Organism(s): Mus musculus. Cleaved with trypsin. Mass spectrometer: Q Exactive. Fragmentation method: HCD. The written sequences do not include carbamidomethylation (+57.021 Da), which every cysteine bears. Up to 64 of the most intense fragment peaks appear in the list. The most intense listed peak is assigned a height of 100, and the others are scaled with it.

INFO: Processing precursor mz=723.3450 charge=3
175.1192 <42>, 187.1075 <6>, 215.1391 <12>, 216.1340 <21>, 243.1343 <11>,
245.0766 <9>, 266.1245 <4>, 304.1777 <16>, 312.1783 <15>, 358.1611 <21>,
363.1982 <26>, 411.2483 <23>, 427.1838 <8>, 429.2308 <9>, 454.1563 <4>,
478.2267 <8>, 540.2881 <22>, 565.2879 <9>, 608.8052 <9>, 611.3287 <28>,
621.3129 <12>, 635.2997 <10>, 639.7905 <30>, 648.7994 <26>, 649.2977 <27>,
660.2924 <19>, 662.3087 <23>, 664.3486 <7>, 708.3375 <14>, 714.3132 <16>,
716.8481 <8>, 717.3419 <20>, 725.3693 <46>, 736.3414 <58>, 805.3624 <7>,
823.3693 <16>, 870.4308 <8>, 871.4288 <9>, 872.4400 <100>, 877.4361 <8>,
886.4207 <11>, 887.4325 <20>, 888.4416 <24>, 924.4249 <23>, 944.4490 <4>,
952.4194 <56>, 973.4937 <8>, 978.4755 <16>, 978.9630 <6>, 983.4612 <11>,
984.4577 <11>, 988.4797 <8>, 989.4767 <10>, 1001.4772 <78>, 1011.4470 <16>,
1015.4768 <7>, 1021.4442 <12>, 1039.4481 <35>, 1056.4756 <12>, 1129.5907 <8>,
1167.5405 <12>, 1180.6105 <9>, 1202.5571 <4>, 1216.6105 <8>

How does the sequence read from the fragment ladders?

Charge 3+ and m/z 723.3450 put the neutral mass of the precursor at 2167.013 Da.

The y-ion series, read from the C-terminus, with a start of 19.018 (water plus a proton):
y1 175.1192: +156.1014 = R
y2 312.1783: +137.0591 = H
y3 411.2483: +99.0700 = V
y4 540.2881: +129.0398 = E
y5 611.3287: +71.0406 = A
y6 725.3693: +114.0406 = N
y7 872.4400: +147.0707 = F
y8 1001.4772: +129.0372 = E
y9 1129.5907: +128.1135 = K
y10 1216.6105: +87.0198 = S
Subtract the last y ion from the whole peptide (MH+): 951.41 = a gap, not read here

b series, read from the N-terminus, starting from a proton (1.007):
b2 304.1777: +303.1704 = a gap that fits F + R (order open)
b? 621.3129: +317.1352 = a gap that fits M + W (order open)
b? 736.3414: +115.0285 = D
b? 823.3693: +87.0279 = S
b? 952.4194: +129.0501 = E
b? 1039.4481: +87.0287 = S
b? 1167.5405: +128.0924 = K

Result: {303.1704}{317.1352}DSESKEFNAEVHR, incomplete where a mass is shown.

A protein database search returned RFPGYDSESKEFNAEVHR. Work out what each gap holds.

RF accounts for the 303.1704 gap (calc. 303.170).
PGY accounts for the 317.1352 gap (calc. 317.138).
Its calculated mass is 2167.008 Da, and the precursor gives 2167.013.

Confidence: confident, 99%
Marked peaks:
175.1192 y1
216.1340 int. SK
304.1777 b2
312.1783 y2
411.2483 y3
540.2881 y4
565.2879 y9^2+
608.8052 y10^2+
611.3287 y5
621.3129 b5
639.7905 b11-H2O^2+
648.7994 b11^2+
649.2977 b11^2+ isotope
708.3375 y6-NH3
716.8481 y12^2+
717.3419 precursor-H2O^3+
725.3693 y6
736.3414 b6
805.3624 b7-H2O
823.3693 b7
872.4400 y7
924.4249 y16-NH3^2+
952.4194 b8
983.4612 y8-H2O
984.4577 y8-NH3
1001.4772 y8
1021.4442 b9-H2O
1039.4481 b9
1129.5907 y9
1167.5405 b10
1216.6105 y10